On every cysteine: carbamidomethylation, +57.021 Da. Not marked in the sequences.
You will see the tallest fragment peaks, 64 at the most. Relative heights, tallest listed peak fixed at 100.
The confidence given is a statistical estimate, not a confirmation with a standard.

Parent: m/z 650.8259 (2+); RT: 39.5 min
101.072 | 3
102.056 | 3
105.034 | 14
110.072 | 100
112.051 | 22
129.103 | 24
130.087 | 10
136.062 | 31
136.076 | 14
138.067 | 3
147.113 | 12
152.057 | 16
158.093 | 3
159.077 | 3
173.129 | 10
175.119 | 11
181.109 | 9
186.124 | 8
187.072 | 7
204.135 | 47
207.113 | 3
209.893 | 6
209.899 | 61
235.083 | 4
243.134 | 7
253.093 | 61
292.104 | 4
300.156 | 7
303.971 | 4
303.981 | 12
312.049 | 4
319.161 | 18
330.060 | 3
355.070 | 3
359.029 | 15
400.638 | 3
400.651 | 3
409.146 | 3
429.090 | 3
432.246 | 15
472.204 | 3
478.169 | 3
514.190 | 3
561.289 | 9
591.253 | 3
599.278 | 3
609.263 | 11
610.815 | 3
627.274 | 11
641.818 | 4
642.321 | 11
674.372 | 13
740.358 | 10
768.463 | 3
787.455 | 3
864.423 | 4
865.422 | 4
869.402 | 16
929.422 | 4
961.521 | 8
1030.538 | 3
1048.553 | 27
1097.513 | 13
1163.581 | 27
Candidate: HDSSSILELDGK
Assignment confidence: 0.99
Mods: none; Matched intensity: 60%; Cleavages seen: 10 of 11; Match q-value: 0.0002
Peak labels: y1 (147.113), y2 (204.135), y3 (319.161), y4 (432.246), y5 (561.289), y6 (674.372), y7 (787.455), y9 (961.521), y10 (1048.553), y11 (1163.581), b2 (253.093), b5 (514.190), b6 (627.274), b7 (740.358), b8 (869.402), b10 (1097.513), y1-H2O (129.103), y1-NH3 (130.087), y2-H2O (186.124), y10-H2O (1030.538), b2-H2O (235.083), b4-H2O (409.146), b6-H2O (609.263), a6 (599.278), precursor-H2O^2+ (641.818), int(LE) (243.134), E immonium (102.056), H immonium (110.072)

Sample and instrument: The sample was taken from Mus musculus. Conditions of this sample: material: brain hemisphere dissociated cells; genotype: wild type (R6/2 littermate); treatment: UV cross-linked (254 nm); extract: oligo(dT) pull-down of RNA-bound peptides; method: Q Exactive HF, C18 nanoLC, DDA. The protein sample was treated with trypsin for digestion. Peptide fragmentation: HCD.